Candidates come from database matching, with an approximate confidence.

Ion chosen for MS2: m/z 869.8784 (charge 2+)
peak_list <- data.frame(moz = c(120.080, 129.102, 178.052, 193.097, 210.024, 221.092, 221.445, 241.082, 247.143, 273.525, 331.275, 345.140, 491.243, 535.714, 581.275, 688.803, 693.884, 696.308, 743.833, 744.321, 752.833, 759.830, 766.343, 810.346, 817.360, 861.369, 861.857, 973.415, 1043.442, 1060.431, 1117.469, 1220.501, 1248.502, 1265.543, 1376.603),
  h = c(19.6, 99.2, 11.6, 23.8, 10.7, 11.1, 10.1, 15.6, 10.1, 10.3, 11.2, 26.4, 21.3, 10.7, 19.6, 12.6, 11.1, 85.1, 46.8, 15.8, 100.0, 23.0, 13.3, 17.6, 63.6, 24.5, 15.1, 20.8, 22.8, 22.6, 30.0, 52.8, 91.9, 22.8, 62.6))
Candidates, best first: {"GYFGRN(deam)NYSGMKQES": "98%"}
PTMs: deamidation on N6
Precursor mass error: +0.3 ppm
Share of listed intensity explained: 73%
Bonds covered: 11 of 14
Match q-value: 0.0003
From protein: Ubiquitin-like domain-containing protein (C3747_261g35, A0A2V2VP30)
Location: 223-237
Neutral mass: 1737.742 Da
Residues whose order the peaks leave open: G1-Y2, F3-R5
Peak assignments:
  491.243 y4
  766.343 y7
  1043.442 y9
  759.830 y13++
  221.092 b2
  581.275 b5
  696.308 b6
  810.346 b7
  973.415 b8
  1060.431 b9
  1117.469 b10
  1248.502 b11
  1376.603 b12
  688.803 b12++
  752.833 b13++
  817.360 b14++
  345.140 y3-H2O
  743.833 b13-H2O++
  744.321 b13-NH3++
  193.097 a2
  861.369 precursor-NH3++
  120.080 immonium F

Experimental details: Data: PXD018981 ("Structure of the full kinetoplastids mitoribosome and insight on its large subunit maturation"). The study covers Leishmania tarentolae and Trypanosoma cruzi cruzi. Proteins were subjected to digestion with trypsin. Note that the instrument was Q Exactive.